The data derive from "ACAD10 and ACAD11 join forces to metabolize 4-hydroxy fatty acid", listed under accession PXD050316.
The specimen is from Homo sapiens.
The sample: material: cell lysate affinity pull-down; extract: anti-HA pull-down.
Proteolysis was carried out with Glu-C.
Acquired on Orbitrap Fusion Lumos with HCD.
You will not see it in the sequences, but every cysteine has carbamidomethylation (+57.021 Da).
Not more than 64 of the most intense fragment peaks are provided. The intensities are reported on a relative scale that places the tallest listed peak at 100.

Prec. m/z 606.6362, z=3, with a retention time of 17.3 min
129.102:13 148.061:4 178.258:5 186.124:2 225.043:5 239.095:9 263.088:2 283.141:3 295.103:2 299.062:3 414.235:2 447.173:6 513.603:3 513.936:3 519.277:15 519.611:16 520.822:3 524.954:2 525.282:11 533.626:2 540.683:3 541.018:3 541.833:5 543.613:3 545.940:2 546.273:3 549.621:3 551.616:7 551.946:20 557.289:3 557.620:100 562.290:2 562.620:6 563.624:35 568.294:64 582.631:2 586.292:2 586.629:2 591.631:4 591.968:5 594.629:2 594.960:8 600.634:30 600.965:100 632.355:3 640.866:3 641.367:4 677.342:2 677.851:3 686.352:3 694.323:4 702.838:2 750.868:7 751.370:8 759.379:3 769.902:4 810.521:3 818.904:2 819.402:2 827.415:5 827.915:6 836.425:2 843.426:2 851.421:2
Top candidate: N(deam)GKISRLRRECPSDE [very likely]
Molecular formula: C72H124N26O27S | Calculated monoisotopic mass: 1816.8850 Da | Precursor mass error: +1.0 ppm | Matched intensity: 44% | Bond coverage: 7 of 14 | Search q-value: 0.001 | Protein: Ubiquitin-ribosomal protein eS31 fusion protein (RPS27A, P62979) | Position in protein: 111-125 | Neutral mass: 1816.887 Da
Peak identities:
148.061,y1
263.088,y2
447.173,y4
702.838,y11^2+
759.379,y12^2+
568.294,y14^3+
414.235,b4
541.833,b9^2+
694.323,y11-NH3^2+
750.868,y12-NH3^2+
843.426,y14-NH3^2+
283.141,b3-H2O
677.851,b11-NH3^2+
769.902,b13-NH3^2+
827.415,b14-NH3^2+
600.634,precursor-H2O^3+
600.965,precursor-NH3^3+
751.370,y12-NH3^2+ isotope
827.915,b14-NH3^2+ isotope